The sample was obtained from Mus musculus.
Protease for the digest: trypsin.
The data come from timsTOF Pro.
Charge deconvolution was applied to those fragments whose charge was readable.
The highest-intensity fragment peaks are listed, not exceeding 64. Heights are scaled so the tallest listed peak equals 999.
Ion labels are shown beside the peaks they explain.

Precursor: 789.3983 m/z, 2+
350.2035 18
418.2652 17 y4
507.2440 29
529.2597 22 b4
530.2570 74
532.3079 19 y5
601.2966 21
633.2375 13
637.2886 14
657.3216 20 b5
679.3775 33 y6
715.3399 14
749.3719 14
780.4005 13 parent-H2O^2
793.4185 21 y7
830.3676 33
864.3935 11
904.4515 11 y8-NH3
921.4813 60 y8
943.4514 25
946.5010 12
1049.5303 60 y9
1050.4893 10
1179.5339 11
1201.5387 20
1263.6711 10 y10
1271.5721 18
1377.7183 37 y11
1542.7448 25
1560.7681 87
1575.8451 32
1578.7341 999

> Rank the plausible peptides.
EANK(hib)QQNFNTGIK, 0.90

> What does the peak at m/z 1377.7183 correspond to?
m/z 1377.7183 is y11: the last 11 residues (NKQQNFNTGIK), charge 1+.